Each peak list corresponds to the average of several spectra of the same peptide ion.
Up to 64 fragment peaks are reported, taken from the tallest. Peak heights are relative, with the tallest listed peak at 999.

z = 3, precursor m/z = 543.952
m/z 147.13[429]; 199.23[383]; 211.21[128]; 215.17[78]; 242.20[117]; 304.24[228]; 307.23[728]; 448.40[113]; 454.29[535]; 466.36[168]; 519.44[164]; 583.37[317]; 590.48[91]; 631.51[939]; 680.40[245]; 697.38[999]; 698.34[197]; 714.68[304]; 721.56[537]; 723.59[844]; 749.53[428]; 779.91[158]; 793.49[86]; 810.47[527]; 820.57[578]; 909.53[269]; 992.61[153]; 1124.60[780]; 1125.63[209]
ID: AIALHSQVINEFC[Carbamidomethyl]K
Confidence: 99%
Other possibilities: n/a
Molecular formula: C72H116N20O21S
Theoretical neutral mass: 1628.8345 Da
Order not fixed by the main ion series: A3-L4
Peak assignments: 147.13 (y(1)), 307.23 (y(2)), 454.29 (y(3)), 519.44 (y(8)²⁺), 583.37 (y(4)), 631.51 (y(10)²⁺), 680.40 (y(5)-NH3), 697.38 (y(5)), 698.34 (y(5)+i), 721.56 (b(7)), 723.59 (y(12)²⁺), 779.91 (y(13)²⁺), 793.49 (y(6)-NH3), 810.47 (y(6)), 820.57 (b(8)), 909.53 (y(7)), 1124.60 (y(9)), 1125.63 (y(9)+i)

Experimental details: The biological source of the sample is Zea mays. Fragmented by HCD. Fragment tolerance: 0.5 m/z.